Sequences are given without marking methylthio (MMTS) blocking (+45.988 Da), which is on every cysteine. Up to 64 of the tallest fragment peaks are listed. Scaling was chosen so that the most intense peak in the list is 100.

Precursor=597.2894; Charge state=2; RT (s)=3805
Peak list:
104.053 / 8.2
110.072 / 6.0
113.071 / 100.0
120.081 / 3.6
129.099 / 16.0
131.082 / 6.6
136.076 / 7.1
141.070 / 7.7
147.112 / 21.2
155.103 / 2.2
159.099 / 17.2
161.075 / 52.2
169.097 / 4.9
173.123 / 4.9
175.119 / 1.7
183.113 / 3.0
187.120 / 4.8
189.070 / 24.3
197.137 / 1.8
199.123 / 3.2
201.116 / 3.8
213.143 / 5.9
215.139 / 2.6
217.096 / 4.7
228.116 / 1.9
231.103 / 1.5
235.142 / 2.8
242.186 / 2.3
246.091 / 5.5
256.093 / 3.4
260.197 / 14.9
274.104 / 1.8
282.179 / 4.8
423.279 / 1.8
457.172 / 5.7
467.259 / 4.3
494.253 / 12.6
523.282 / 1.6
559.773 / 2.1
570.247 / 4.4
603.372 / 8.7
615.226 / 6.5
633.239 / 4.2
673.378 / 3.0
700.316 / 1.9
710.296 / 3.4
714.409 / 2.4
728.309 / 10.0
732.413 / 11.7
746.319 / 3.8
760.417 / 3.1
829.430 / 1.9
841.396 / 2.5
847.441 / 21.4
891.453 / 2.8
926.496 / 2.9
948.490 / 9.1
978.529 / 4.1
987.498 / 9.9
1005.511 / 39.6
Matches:
- GMGTDEETILK, 0.99
Mods: none | Formula: C49H84N12O20S | Precursor mass error: -0.3 ppm | Intensity explained: 48% | Cleavages seen: 7 of 10 | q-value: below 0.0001 | Protein's organism: Gallus gallus | Precursor neutral mass: 1192.564 Da
What each peak is:
ion	m/z
y1	147.112
y2	260.197
y5	603.372
y6	732.413
y7	847.441
y8	948.490
y9	1005.511
b2	189.070
b3	246.091
y2-H2O	242.186
y6-H2O	714.409
y7-H2O	829.430
y9-H2O	987.498
y9-H2O²⁺	494.253
y10-H2O²⁺	559.773
a2	161.075
int(TI)	215.139
int(GTD-H2O)	256.093
int(GTD)	274.104
M immonium	104.053

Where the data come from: The sample originates from Gallus gallus. Sample conditions: strain: specific-pathogen-free White Leghorn; material: spleen; time: 4 days post-infection. The sample was digested using trypsin. Instrument used: Q Exactive.